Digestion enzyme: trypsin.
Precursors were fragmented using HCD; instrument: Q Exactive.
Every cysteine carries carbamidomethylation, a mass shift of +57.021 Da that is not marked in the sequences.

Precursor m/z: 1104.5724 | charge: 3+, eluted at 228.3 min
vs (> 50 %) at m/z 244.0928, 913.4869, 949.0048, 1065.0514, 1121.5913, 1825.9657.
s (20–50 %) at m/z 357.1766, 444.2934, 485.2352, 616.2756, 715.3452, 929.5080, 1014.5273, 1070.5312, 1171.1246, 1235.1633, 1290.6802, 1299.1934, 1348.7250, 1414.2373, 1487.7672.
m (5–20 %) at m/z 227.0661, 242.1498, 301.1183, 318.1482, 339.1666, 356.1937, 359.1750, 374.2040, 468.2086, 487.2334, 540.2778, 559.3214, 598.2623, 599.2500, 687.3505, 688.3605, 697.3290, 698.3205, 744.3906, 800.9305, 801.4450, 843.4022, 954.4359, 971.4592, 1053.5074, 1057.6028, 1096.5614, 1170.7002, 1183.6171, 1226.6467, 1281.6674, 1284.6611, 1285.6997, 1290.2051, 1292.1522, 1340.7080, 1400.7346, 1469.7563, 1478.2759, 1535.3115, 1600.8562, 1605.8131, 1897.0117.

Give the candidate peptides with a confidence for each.
1) DQIQMVQQVLTMAPQISDDLKGALEDGLVR (prob. 0.99)

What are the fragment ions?
y4 (444.2934) | y5 (559.3214) | y6 (688.3605) | y7 (801.4450) | y9 (929.5080) | y10 (1057.6028) | y12 (1285.6997) | y13 (1400.7346) | y14 (1487.7672) | y14²⁺ (744.3906) | y15 (1600.8562) | y15²⁺ (800.9305) | y17 (1825.9657) | y17²⁺ (913.4869) | y18 (1897.0117) | y18²⁺ (949.0048) | y19²⁺ (1014.5273) | y20²⁺ (1065.0514) | y21²⁺ (1121.5913) | y22²⁺ (1171.1246) | y23²⁺ (1235.1633) | y24²⁺ (1299.1934) | y25²⁺ (1348.7250) | y26²⁺ (1414.2373) | y27²⁺ (1478.2759) | b2 (244.0928) | b3 (357.1766) | b4 (485.2352) | b5 (616.2756) | b6 (715.3452) | b7 (843.4022) | b8 (971.4592) | b9 (1070.5312) | b10 (1183.6171) | b11 (1284.6611) | y14-H2O (1469.7563) | y23-NH3²⁺ (1226.6467) | y24-NH3²⁺ (1290.6802) | b2-NH3 (227.0661) | b3-H2O (339.1666) | b4-NH3 (468.2086) | b5-H2O (598.2623) | b5-NH3 (599.2500) | b6-H2O (697.3290) | b6-NH3 (698.3205) | b8-NH3 (954.4359) | b9-NH3 (1053.5074) | a6 (687.3505) | int(QI) (242.1498) | int(VQQ) (356.1937) | int(QMV) (359.1750) | int(QMVQ) (487.2334)

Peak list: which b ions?
b2, b3, b4, b5, b6, b7, b8, b9, b10 and b11.

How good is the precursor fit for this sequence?
The calculated m/z comes out at 1104.5706, for an error of +1.6 ppm.

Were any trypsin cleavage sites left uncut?
Total missed: 1 (after K21).